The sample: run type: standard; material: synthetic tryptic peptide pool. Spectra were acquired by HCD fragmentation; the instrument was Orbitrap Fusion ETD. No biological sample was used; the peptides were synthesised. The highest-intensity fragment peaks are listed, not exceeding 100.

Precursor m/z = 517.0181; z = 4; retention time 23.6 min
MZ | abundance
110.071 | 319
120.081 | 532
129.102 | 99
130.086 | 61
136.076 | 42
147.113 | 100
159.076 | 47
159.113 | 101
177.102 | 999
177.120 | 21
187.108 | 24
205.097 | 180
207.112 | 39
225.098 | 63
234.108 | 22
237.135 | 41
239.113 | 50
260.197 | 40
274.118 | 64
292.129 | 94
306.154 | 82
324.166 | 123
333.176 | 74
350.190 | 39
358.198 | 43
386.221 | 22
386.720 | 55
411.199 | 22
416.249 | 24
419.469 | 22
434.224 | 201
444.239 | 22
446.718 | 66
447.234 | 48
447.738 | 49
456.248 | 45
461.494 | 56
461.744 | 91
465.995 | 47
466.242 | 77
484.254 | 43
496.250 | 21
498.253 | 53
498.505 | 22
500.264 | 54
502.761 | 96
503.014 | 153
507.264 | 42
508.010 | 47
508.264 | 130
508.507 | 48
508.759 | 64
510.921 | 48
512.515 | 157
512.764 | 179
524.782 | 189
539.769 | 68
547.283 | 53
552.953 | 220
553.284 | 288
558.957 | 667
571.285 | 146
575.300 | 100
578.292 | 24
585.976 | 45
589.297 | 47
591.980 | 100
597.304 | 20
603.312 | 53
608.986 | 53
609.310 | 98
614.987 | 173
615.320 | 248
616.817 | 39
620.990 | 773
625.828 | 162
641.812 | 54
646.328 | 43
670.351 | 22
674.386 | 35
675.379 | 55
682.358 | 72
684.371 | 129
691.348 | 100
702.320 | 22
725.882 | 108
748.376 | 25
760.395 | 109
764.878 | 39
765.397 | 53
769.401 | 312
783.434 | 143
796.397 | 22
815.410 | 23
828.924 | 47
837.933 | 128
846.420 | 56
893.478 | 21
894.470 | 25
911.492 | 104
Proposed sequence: GFSVHSSLTTHQVIHTGEK [99%]
PTMs: none | Molecular formula: C90H141N27O29 | Theoretical neutral mass: 2064.0389 Da | Intensity explained: 73% | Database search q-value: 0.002 | Order not fixed by the main ion series: none
Fragment ions: {"147.113": "y1", "333.176": "y3", "434.224": "y4", "571.285": "y5", "684.371": "y6", "783.434": "y7", "911.492": "y8", "456.248": "y8(2+)", "524.782": "y9(2+)", "350.190": "y9(3+)", "575.300": "y10(2+)", "625.828": "y11(2+)", "725.882": "y13(2+)", "484.254": "y13(3+)", "769.401": "y14(2+)", "837.933": "y15(2+)", "558.957": "y15(3+)", "591.980": "y16(3+)", "444.239": "y16(4+)", "620.990": "y17(3+)", "465.995": "y17(4+)", "502.761": "y18(4+)", "205.097": "b2", "292.129": "b3", "702.320": "b7", "815.410": "b8", "641.812": "b12(2+)", "691.348": "b13(2+)", "578.292": "b16(3+)", "597.304": "b17(3+)", "129.102": "y1-H2O", "130.086": "y1-NH3", "893.478": "y8-H2O", "894.470": "y8-NH3", "447.738": "y8-NH3(2+)", "616.817": "y11-H2O(2+)", "760.395": "y14-H2O(2+)", "828.924": "y15-H2O(2+)", "274.118": "b3-H2O", "177.102": "a2", "512.515": "p-H2O(4+)", "512.764": "p-NH3(4+)", "159.076": "TG internal", "159.113": "SV-CO internal", "187.108": "SV internal", "225.098": "HS internal", "237.135": "VH internal", "239.113": "TH internal", "306.154": "SVH-H2O internal", "324.166": "SVH internal", "411.199": "SVHS internal", "466.242": "THQV internal", "110.071": "immonium H", "120.081": "immonium F", "503.014": "y18(4+) M+1"}